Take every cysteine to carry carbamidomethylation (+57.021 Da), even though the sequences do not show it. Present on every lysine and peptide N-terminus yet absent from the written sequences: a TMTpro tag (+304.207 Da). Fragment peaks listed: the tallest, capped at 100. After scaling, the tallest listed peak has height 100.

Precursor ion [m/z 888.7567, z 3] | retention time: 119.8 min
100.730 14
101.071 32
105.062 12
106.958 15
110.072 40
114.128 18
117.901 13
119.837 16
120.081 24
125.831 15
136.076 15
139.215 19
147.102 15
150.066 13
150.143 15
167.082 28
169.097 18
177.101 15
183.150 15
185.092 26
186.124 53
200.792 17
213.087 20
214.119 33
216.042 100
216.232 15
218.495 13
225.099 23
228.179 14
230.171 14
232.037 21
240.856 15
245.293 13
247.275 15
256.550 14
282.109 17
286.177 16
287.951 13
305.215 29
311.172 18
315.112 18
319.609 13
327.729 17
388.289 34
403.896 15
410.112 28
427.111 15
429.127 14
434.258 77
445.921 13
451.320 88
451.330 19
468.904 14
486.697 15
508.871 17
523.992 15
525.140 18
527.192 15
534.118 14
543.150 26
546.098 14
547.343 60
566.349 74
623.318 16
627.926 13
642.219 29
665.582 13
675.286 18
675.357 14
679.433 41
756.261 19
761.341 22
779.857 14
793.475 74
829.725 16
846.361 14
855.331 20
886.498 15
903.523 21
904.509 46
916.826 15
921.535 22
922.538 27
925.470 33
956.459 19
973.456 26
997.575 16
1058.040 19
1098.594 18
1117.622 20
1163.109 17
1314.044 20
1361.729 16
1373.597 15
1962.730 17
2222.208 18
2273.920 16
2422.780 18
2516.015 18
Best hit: ELFDDPS[Phospho]Y[Phospho]VNVQNLDK (90%)
PTMs: phosphorylation on S7 and phosphorylation on Y8
Elemental formula: C100[13C]14H178N22[15N]4O42P2
Monoisotopic mass: 2663.2418 Da
Bonds covered: 7 of 15
Protein: SHC-transforming protein 1 (SHC1, P29353)
Position in protein: 420-435
Species: Homo sapiens
Observed mass: 2663.248 Da
Stretches of unproven order: F3-V11
Peak annotations:
m/z 451.320: y1+
m/z 566.349: y2+
m/z 679.433: y3+
m/z 793.475: y4+
m/z 921.535: y5+
m/z 434.258: b1+
m/z 547.343: b2+
m/z 903.523: y5-H2O+
m/z 904.509: y5-NH3+
m/z 1117.622: y7-NH3+
m/z 101.071: imm(Q)
m/z 120.081: imm(F)
m/z 136.076: imm(Y)
m/z 216.042: imm(Y(ph))
m/z 305.215: intact tag

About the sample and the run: Source organism: Homo sapiens. Urea lysis, reduction/alkylation, trypsin digestion, C18 desalting, TMTpro labelling and pooling, anti-phosphotyrosine (4G10, PT-66) immunoprecipitation plus Fe-NTA enrichment; 140-min C18 nanoLC gradient, DDA on Orbitrap Exploris 480. The protein sample was treated with trypsin for digestion. Instrument and fragmentation method: Orbitrap Exploris 480, HCD.